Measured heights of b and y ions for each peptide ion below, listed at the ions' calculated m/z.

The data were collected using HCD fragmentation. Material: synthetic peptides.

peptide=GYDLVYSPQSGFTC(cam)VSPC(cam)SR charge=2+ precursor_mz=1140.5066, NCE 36
175.119: 10 "y1" / 221.092: 26 "b2" / 262.151: 6 "y2" / 336.119: 100 "b3" / 449.203: 21 "b4" / 519.234: 34 "y4" / 548.271: 4 "b5" / 606.266: 29 "y5" / 705.335: 10 "y6" / 741.827: 4 "y13^2" /
865.365: 13 "y7" / 966.413: 14 "y8" / 1113.482: 8 "y9" / 1170.503: 16 "y10" / 1257.535: 22 "y11" / 1385.594: 4 "y12" / 1482.646: 48 "y13" / 1569.678: 28 "y14" / 1732.742: 16 "y15"

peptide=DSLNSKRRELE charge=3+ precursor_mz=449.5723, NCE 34
148.060: 7 "y1" / 203.066: 10 "b2" / 415.746: 2 "y6^2" / 459.262: 14 "y7^2" / 516.283: 94 "y8^2" / 543.786: 1 "b9^2" / 572.825: 100 "y9^2" / 600.328: 1 "b10^2" / 616.341: 35 "y10^2"

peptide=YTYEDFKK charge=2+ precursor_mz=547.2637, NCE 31
147.113: 10 "y1" / 265.118: 37 "b2" / 275.208: 10 "y2" / 415.208: 11 "y6^2" / 422.276: 18 "y3" / 465.732: 8 "y7^2" / 537.303: 13 "y4" / 666.346: 26 "y5" / 829.409: 100 "y6" / 930.457: 48 "y7"

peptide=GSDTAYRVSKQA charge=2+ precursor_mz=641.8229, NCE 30
145.061: 6 "b2" / 218.114: 41 "y2" / 260.088: 7 "b3" / 346.208: 11 "y3" / 361.135: 13 "b4" / 426.240: 2 "y7^2" / 432.173: 8 "b5" / 433.241: 9 "y4" / 461.759: 5 "y8^2" / 512.283: 24 "y9^2" /
532.309: 3 "y5" / 533.270: 3 "b10^2" / 569.796: 17 "y10^2" / 597.299: 100 "b11^2" / 613.312: 8 "y11^2" / 688.410: 10 "y6" / 751.337: 11 "b7" / 850.405: 17 "b8" / 851.473: 29 "y7" / 922.510: 25 "y8" /
937.437: 23 "b9" / 1023.558: 10 "y9" / 1065.532: 86 "b10" / 1138.585: 7 "y10"

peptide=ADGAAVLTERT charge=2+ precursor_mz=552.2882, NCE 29
187.071: 15 "b2" / 244.093: 44 "b3" / 276.167: 5 "y2" / 315.130: 33 "b4" / 386.167: 22 "b5" / 405.209: 10 "y3" / 485.235: 11 "b6" / 506.257: 44 "y4" / 598.320: 2 "b7" / 619.341: 100 "y5" /
718.409: 67 "y6" / 789.446: 67 "y7" / 860.484: 7 "y8" / 917.505: 20 "y9" / 1032.532: 3 "y10"

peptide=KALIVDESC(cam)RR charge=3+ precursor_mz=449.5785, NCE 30
175.119: 4 "y1" / 200.139: 2 "b2" / 289.645: 5 "y4^2" / 313.223: 1 "b3" / 354.166: 24 "y5^2" / 411.680: 2 "y6^2" / 426.307: 1 "b4" / 461.214: 12 "y7^2" / 517.756: 22 "y8^2" / 574.298: 62 "y9^2" /
609.817: 100 "y10^2" / 640.403: 2 "b6"

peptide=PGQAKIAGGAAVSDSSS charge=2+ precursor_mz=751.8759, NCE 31
106.050: 4 "y1" / 155.081: 8 "b2" / 193.082: 29 "y2" / 280.114: 24 "y3" / 283.140: 13 "b3" / 354.177: 18 "b4" / 390.722: 3 "b9^2" / 395.141: 6 "y4" / 426.240: 23 "b10^2" / 461.759: 81 "b11^2" /
482.173: 30 "y5" / 482.272: 17 "b5" / 511.293: 38 "b12^2" / 554.809: 18 "b13^2" / 581.241: 13 "y6" / 595.356: 40 "b6" / 612.323: 46 "b14^2" / 652.278: 6 "y7" / 655.839: 20 "b15^2" / 666.393: 37 "b7" /
699.355: 4 "b16^2" / 723.415: 10 "b8" / 780.436: 20 "b9" / 837.358: 5 "y10" / 851.473: 48 "b10" / 922.510: 100 "b11" / 1021.579: 86 "b12" / 1108.611: 14 "b13" / 1223.638: 15 "b14" / 1310.670: 4 "b15"